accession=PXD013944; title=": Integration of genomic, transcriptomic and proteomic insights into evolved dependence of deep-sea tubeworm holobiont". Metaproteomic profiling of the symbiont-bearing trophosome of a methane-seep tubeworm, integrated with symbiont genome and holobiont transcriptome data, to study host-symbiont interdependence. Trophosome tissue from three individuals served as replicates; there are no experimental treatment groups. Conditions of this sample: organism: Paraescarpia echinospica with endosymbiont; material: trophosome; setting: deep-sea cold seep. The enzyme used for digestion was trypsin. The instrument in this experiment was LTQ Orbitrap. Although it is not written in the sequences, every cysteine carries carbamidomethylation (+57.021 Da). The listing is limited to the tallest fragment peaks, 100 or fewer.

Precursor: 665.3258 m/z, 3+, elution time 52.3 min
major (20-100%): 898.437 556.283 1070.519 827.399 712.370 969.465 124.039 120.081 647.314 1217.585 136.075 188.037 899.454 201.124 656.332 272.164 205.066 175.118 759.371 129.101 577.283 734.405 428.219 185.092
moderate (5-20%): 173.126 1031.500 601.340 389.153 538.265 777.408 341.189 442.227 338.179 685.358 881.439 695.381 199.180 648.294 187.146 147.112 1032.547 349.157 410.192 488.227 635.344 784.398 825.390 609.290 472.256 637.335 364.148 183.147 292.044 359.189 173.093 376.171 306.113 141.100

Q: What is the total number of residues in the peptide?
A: The peptide is 21 residues long.

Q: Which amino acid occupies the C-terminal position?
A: K, lysine.

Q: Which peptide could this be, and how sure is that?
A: GM(ox)TTVTGLFTAADGVGASGHK
Confidence in the match: confident, 99%

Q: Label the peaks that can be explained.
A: y10 898.44 | y6 556.28 | y12 1070.52 | y9 827.40 | y8 712.37 | y11 969.47 | immonium F 120.08 | y13 1217.59 | int. TV 201.12 | b2 205.07 | b8-H2O 759.37 | y1-H2O 129.10 | y4 428.22 | b4-H2O 389.15 | y6-H2O 538.27 | y3 341.19 | b5-CH4SO 442.23 | y1 147.11 | y13++ 609.29 | y7-H2O 637.34 | int. TVTG 359.19 | int. TA 173.09 | b3 306.11

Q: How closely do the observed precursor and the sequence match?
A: Against the calculated m/z of 665.3264, the error is -1.0 ppm.

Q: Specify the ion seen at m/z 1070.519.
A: The identity of the m/z 1070.519 peak is y12: the last 12 residues (TAADGVGASGHK), charge 1+.

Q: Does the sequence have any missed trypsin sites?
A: None were missed.